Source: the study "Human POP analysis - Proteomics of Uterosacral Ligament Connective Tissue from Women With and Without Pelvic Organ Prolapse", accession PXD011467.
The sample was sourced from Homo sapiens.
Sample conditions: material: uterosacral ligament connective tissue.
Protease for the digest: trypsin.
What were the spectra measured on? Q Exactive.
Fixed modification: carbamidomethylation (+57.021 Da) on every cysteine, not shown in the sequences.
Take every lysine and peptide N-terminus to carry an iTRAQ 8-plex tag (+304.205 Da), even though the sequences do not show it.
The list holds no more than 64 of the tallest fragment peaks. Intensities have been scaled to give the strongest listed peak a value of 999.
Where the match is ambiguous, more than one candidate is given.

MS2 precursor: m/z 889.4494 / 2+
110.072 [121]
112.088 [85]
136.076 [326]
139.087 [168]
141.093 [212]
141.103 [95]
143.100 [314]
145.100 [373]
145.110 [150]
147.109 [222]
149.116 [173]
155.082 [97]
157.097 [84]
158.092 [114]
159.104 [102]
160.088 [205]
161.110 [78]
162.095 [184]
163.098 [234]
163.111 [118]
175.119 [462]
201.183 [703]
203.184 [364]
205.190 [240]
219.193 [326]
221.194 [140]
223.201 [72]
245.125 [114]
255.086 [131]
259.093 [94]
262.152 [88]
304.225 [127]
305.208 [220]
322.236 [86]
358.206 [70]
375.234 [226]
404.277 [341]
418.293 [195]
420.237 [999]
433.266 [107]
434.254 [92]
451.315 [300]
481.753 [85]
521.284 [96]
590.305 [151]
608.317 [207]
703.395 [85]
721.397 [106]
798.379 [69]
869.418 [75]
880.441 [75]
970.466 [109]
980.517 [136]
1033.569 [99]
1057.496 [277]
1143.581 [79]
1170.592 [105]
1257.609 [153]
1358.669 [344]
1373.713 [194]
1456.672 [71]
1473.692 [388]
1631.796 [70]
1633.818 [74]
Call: DTSISTAYMELSR
Confidence in the match: firm
Other contenders: none found
Modifications: only the fixed ones
Chemical formula: C68[13C]7H124N19[15N]O27S
Mass error: -1.6 ppm
Matched intensity: 38%
Backbone bonds with an ion: 11 of 12
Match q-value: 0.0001
Measured neutral mass: 1776.884 Da
Order not fixed by the main ion series: M9-E10
Peaks accounted for: y1+ (175.119), y2+ (262.152), y3+ (375.234), y6+ (798.379), y7+ (869.418), y8+ (970.466), y9+ (1057.496), y10+ (1170.592), y11+ (1257.609), y12+ (1358.669), b1+ (420.237), b2+ (521.284), b3+ (608.317), b4+ (721.397), b7+ (980.517), b8+ (1143.581), y1-NH3+ (158.092), y2-NH3+ (245.125), y3-NH3+ (358.206), b3-H2O+ (590.305), b4-H2O+ (703.395), p-H2O++ (880.441), R-NH3 immonium (112.088), Y immonium (136.076)